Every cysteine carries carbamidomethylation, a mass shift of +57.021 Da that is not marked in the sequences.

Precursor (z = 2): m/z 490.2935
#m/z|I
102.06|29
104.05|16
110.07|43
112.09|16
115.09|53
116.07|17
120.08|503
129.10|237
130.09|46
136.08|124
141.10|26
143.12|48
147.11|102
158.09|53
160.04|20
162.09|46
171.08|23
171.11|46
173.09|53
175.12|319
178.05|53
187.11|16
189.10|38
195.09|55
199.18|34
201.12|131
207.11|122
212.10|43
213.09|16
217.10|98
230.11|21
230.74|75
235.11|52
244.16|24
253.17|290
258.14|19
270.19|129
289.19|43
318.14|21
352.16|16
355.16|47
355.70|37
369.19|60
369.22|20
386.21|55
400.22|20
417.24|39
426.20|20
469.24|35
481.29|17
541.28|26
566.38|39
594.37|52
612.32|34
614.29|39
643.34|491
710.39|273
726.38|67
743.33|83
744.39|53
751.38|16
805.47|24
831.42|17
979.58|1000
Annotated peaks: imm. R-NH3 at 112.09, y1-NH3+ at 158.09, y1+ at 175.12, b2-NH3+ at 253.17, b2+ at 270.19, y6++ at 355.70, y3-NH3+ at 369.19, y3+ at 386.21, b4+ at 481.29, a5+ at 566.38, b5+ at 594.37, y6+ at 710.39, b7+ at 805.47, prec+ at 979.58
Best match: LRPNIPNR
Estimated probability: 0.80
Neutral mass: 978.572 Da

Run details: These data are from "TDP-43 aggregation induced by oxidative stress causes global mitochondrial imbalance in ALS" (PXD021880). In terms of species, the sample is from Mus musculus. Protease: trypsin. Instrument = Q Exactive HF. The software merged each recognised isotope cluster into one peak at charge 1.